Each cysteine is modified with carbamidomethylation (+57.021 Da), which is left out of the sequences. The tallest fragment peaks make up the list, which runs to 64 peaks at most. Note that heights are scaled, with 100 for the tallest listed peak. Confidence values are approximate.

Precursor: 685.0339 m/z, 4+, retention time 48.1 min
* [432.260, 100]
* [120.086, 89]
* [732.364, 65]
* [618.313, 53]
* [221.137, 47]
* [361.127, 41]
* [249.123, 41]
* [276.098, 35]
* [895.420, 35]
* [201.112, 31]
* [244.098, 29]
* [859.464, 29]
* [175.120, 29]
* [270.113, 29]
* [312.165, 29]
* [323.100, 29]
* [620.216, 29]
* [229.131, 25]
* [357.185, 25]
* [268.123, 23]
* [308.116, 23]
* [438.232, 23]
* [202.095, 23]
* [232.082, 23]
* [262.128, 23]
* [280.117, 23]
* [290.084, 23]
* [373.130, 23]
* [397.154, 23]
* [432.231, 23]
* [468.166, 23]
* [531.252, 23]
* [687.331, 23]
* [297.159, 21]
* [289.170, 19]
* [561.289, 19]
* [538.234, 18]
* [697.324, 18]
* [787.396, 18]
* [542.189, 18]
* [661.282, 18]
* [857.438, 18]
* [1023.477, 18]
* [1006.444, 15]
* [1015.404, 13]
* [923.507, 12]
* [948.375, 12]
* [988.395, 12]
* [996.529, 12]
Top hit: ACEMQNGGGCFNLGAM(ox)QYNGEGVTR
Estimated probability: 70%
Other possibilities: ACEM(ox)QNGGGCFNLGAMQYNGEGVTR (prob. 20%)
The site of the modification is ambiguous.
Precursor neutral mass: 2736.106 Da
Annotation (top candidate): y(4)+ 432.26 | y(7)+ 732.36 | y(6)+ 618.31 | b(3)+ 361.13 | GAM(ox) internal 276.10 | y(8)+ 895.42 | y(1)+ 175.12 | b(5)+ 620.22 | b(2)+ 232.08 | FNLG internal 432.23 | y(5)+ 561.29 | y(13)-H2O++ 697.32 | y(9)+ 1023.48 | y(9)-NH3+ 1006.44

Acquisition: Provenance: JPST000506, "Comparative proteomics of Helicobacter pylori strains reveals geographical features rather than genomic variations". Sample conditions: organism: Helicobacter pylori. Digest: trypsin.